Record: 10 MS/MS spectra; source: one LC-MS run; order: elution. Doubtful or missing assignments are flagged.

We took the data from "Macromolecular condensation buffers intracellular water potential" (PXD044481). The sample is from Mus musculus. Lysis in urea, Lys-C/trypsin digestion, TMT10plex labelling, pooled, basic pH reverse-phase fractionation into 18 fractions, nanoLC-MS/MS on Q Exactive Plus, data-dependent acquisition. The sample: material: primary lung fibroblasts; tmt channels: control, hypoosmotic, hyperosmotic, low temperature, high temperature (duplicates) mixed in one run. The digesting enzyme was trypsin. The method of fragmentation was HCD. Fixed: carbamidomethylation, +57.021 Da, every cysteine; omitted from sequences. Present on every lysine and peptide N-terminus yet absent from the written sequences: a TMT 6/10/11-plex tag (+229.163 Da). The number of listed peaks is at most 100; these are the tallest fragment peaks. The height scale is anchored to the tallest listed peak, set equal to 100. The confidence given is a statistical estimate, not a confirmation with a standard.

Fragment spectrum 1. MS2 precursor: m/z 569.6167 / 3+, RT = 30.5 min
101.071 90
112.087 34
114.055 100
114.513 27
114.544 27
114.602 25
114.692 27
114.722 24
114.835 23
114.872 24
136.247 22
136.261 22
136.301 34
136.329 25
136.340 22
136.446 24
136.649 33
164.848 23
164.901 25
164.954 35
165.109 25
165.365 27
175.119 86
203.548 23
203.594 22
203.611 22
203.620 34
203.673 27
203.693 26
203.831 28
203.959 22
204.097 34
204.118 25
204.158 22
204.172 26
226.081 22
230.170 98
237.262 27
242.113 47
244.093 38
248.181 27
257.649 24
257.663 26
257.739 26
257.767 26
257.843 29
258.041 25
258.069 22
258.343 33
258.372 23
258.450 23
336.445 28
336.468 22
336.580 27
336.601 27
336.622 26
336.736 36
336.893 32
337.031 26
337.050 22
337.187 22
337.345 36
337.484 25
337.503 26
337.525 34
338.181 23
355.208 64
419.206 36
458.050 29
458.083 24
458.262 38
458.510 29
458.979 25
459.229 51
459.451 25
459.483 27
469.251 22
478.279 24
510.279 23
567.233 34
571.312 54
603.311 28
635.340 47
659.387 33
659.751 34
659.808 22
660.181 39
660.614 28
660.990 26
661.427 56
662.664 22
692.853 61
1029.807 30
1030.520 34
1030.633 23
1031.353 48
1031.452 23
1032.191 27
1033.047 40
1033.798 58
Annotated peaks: none made
Peptide candidates: unknown

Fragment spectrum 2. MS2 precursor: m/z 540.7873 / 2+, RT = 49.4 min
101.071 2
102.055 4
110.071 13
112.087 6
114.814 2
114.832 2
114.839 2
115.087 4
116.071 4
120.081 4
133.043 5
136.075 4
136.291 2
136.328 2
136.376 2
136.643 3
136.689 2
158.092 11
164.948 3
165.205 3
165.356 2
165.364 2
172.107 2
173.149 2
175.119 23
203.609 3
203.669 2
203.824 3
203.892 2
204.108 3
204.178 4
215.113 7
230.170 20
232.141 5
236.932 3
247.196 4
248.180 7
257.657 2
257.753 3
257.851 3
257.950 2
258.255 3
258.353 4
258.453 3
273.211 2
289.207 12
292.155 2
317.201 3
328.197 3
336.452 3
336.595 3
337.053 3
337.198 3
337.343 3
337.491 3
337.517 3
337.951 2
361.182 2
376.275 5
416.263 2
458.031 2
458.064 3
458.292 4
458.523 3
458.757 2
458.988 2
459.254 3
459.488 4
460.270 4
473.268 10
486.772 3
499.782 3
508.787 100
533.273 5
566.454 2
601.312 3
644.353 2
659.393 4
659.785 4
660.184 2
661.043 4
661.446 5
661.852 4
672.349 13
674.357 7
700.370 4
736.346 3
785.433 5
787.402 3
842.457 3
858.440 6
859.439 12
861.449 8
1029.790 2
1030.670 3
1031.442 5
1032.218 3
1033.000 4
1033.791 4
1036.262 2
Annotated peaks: y1 +R 175.119 | y2 +G 232.141 | y4 +AL 416.263 | b1 +S 317.201 | b5 736.346 | y1-NH3 158.092 | y2-NH3 215.113 | y3-NH3 328.197 | y7-CH4SO 700.370 | b4-CH4SO 601.312 | b5-CH4SO 672.349 | b6-CH4SO 785.433 | b7-CH4SO 842.457 | a1 289.207 | p-CH4SO++ 508.787 | Imm-R-NH3 112.087 | intact tag 230.170
Peptide candidates: {"SM[Oxidation]NSALGR": "75%"}

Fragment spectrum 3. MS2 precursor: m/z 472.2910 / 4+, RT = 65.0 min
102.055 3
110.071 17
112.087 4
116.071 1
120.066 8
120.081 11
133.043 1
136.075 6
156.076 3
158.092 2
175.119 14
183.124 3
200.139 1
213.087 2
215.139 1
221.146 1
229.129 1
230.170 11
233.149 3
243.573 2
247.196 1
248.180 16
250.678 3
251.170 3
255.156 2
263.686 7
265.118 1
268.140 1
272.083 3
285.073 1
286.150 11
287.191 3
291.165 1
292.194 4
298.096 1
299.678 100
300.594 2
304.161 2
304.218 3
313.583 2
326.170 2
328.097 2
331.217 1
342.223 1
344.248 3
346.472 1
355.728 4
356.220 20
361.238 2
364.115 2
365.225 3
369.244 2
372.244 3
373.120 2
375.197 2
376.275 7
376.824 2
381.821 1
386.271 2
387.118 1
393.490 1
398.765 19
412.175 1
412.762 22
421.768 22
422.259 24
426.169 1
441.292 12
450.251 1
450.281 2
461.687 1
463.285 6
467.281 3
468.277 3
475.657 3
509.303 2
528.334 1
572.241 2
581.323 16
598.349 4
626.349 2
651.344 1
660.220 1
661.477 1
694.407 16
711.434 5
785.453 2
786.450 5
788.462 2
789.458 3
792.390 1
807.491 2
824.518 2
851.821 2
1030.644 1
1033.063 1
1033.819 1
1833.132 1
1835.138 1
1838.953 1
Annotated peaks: none made
Peptide candidates: no reliable match

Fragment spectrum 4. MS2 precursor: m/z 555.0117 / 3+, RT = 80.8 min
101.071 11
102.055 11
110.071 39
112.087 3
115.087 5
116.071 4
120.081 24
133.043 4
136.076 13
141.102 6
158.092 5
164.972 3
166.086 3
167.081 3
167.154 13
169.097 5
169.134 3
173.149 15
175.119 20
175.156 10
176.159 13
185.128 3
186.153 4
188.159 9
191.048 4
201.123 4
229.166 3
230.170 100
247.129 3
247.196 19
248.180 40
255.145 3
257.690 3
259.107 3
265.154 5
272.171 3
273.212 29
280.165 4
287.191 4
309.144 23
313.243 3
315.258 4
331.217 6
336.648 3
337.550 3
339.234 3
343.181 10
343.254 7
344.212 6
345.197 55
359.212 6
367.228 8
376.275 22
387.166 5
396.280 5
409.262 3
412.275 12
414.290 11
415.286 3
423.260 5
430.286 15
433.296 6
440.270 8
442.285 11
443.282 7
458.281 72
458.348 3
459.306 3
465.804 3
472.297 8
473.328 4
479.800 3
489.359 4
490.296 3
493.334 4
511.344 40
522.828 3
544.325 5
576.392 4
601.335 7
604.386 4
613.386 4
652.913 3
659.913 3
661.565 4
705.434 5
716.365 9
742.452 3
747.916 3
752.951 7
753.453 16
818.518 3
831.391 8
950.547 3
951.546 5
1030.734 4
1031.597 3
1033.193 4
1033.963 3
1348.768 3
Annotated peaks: y1 +K 376.275 | y2 +I 489.359 | y3 +S 576.392 | y4 +E 705.434 | y5 +L 818.518 | y7++ +KE 652.913 | b1 +E 359.212 | b3++ +KE 423.260 | b4++ +L 479.800 | b5++ +E 544.325 | y4-H2O++ 344.212 | a1 331.217 | Imm-E 102.055 | intact tag 230.170
Peptide candidates: {"EKELESIK": "80%"}
Another precursor seems to contribute: LEEDDQTKDI (3+, m/z 555.30): y2 247.129 | b2 472.297 | b3 601.335 | y3 604.386 | b4 716.365 | b5 831.391

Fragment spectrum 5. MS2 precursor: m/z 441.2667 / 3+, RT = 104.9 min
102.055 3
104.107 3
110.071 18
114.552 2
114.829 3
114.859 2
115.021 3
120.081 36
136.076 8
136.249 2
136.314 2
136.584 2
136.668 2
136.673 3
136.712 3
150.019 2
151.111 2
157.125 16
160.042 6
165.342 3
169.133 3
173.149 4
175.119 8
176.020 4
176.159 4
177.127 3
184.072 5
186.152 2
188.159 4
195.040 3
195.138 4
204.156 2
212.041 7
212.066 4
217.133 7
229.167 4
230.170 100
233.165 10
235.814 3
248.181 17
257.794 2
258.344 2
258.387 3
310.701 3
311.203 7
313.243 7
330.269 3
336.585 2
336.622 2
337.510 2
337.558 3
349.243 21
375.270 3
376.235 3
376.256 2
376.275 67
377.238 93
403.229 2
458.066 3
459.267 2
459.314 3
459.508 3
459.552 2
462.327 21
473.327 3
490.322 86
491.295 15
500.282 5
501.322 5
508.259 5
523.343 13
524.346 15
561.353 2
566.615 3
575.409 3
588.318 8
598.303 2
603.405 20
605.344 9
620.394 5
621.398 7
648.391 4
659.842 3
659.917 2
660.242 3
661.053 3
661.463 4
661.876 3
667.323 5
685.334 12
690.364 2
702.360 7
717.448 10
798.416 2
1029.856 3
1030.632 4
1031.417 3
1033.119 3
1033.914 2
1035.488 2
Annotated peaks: y1 +K 376.275 | y3 +ND 605.344 | b1 +F 377.238 | b2 +L 490.322 | b3 +L 603.405 | b4 +N 717.448 | y3-NH3 588.318 | y4-NH3 702.360 | a1 349.243 | a2 462.327 | a3 575.409 | Imm-F 120.081 | intact tag 230.170
Peptide candidates: {"FLLNNDK": "80%"}

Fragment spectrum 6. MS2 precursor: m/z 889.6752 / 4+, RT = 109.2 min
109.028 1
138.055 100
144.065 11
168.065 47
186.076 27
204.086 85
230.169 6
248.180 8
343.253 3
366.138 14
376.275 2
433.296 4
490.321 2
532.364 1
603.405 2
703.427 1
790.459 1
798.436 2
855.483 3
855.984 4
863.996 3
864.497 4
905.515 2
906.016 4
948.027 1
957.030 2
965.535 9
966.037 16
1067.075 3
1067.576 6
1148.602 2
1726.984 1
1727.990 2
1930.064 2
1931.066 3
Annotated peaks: none made
Peptide candidates: not identified

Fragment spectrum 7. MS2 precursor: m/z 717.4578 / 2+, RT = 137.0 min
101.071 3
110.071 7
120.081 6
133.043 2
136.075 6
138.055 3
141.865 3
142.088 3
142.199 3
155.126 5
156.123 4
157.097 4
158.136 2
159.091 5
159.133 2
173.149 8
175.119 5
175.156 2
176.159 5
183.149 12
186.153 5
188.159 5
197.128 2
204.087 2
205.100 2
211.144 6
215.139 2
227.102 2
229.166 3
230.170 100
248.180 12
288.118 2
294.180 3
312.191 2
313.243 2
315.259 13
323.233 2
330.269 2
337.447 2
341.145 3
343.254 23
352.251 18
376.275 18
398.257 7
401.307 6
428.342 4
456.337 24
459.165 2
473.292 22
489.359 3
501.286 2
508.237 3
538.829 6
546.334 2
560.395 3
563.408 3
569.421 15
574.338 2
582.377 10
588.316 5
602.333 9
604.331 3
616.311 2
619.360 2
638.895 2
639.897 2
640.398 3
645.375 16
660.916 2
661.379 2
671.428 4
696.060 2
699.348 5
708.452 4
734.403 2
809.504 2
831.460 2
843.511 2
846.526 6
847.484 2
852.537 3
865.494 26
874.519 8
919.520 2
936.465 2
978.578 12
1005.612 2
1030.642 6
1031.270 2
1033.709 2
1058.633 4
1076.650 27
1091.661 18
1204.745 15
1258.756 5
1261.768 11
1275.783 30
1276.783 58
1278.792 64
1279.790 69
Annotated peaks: y1 +K 376.275 | y2 +L 489.359 | y5 +DNF 865.494 | y6 +L 978.578 | y7 +L 1091.661 | y7++ 546.334 | b1 +L 343.254 | b2 +L 456.337 | b3 +L 569.421 | b7 1058.633 | y5-H2O 847.484 | a1 315.259 | a2 428.342 | a7 1030.642 | p-H2O++ 708.452 | Imm-F 120.081 | intact tag 230.170
Peptide candidates: {"LLLDNFLK": "45%"}

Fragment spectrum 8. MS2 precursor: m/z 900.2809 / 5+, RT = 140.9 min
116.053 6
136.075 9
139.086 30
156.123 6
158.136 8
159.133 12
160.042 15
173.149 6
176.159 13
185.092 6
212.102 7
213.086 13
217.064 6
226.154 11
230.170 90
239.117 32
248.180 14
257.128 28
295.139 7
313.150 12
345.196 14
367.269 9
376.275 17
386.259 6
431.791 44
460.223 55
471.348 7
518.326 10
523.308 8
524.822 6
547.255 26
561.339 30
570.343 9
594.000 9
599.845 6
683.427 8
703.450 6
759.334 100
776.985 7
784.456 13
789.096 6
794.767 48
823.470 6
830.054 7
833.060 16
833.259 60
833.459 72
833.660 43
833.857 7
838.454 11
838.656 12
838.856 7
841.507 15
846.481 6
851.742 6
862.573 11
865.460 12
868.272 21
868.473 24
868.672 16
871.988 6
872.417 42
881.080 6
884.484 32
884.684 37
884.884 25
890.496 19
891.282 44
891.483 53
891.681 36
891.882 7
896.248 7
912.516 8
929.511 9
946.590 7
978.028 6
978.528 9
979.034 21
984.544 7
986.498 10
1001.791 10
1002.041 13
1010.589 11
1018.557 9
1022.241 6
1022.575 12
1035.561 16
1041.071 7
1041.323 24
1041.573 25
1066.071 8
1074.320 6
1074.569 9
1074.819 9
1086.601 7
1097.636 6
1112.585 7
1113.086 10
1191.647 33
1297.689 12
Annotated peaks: none made
Peptide candidates: unidentified

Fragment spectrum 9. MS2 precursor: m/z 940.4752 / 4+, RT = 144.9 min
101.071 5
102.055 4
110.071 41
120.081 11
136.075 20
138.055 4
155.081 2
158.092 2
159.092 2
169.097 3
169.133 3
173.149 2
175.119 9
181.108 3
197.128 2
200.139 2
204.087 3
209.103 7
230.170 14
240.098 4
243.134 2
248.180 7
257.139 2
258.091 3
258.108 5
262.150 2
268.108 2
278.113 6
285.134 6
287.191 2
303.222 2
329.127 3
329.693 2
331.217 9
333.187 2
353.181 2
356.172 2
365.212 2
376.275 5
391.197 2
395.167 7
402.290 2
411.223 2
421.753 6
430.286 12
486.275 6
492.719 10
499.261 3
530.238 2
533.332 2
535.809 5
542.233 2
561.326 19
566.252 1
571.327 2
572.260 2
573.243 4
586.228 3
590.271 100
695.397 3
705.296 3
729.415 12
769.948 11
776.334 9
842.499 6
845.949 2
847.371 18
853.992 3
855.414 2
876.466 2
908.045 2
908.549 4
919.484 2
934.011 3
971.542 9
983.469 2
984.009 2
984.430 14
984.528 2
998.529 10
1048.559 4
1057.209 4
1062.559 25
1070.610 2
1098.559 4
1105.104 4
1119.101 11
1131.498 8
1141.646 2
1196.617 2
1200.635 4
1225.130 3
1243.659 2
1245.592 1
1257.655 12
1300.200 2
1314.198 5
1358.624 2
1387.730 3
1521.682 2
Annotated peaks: none made
Peptide candidates: no reliable match

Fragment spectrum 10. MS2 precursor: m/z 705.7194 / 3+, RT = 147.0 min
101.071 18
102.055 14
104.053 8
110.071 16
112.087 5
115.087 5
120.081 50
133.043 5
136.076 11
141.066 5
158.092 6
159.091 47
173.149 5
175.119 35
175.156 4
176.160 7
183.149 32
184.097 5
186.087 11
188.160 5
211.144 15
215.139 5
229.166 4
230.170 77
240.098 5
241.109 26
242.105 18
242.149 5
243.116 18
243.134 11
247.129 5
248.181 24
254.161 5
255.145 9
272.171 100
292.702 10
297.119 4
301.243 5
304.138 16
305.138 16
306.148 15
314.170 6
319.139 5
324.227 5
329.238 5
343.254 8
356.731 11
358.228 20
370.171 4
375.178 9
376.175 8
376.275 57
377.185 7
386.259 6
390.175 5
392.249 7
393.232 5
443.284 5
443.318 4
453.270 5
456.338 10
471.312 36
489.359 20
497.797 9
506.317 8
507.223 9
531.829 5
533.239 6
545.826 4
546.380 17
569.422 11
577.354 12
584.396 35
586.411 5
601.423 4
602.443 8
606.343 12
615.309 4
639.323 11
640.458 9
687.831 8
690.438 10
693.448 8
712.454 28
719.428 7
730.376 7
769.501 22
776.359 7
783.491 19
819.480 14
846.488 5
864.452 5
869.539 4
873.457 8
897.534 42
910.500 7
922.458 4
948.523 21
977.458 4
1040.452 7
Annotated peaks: y1 +K 376.275 | y2 +I 489.359 | y3 +G 546.380 | y4 +F 693.448 | y6 +GC 910.500 | b1 +Y 393.232 | b2 +I 506.317 | b3 +A 577.354 | b4 +L 690.438 | b5 +E 819.480 | b6 +E 948.523 | int. ALE 314.170 | Imm-E 102.055 | Imm-F 120.081 | Imm-C(cam) 133.043 | Imm-Y 136.076 | Imm-W 159.091 | intact tag 230.170
Peptide candidates: {"YIALEEWAGCFGIK": "90%"}
Molecular formula: C94[13C]8H153N19[15N]2O25S; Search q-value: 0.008; Protein match: SPARC (Sparc, P07214); Stretches of unproven order: W7-A8, G9-C10